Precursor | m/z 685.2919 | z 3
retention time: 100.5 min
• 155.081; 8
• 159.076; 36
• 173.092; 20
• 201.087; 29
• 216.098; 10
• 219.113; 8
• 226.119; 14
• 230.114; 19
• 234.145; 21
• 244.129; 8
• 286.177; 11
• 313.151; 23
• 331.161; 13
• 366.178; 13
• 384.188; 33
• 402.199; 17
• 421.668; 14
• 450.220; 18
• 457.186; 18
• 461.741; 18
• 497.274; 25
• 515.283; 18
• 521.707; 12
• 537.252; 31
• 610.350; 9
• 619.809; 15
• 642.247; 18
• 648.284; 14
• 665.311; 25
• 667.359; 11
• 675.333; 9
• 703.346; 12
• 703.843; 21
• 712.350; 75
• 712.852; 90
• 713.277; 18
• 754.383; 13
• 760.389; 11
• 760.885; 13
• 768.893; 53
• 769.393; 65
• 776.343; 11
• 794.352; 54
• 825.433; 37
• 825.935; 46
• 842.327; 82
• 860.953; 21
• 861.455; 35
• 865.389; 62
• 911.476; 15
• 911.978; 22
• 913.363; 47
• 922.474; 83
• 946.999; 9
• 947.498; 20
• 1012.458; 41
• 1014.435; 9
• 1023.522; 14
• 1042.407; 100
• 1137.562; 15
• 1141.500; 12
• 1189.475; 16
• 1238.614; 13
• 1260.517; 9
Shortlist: {"(pyro)-QDRDSGAEAEFAEQSSESK": "near certain"}
Modified residues: cyclisation to pyroglutamate on the N-terminus; Calculated monoisotopic mass: 2052.8508 Da; Error: +1.5 ppm; Intensity explained: 38%; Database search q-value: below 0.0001; Neutral mass: 2052.854 Da; Order taken from the database: Q1-G6, A7-E8, S16-E17, S18-K19
Interpreted peaks: 173.092 [y3-H2O++] | 216.098 [int(SGA)] | 234.145 [y2] | 421.668 [b8++] | 450.220 [y4] | 457.186 [b9++] | 521.707 [b10++] | 537.252 [y5] | 642.247 [b6] | 648.284 [y6-NH3] | 665.311 [y6] | 776.343 [y7-H2O] | 794.352 [y7] | 842.327 [b8] | 865.389 [y8] | 913.363 [b9] | 1012.458 [y9] | 1042.407 [b10] | 1141.500 [y10] | 1189.475 [b11] | 1260.517 [b12]

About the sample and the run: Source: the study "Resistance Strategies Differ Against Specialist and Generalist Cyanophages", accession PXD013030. Recorded for this sample: organism: Synechococcus; treatment: cyanophage infection. Protein cleavage by trypsin. The peptide ions were fragmented by HCD; the mass spectrometer was Q Exactive.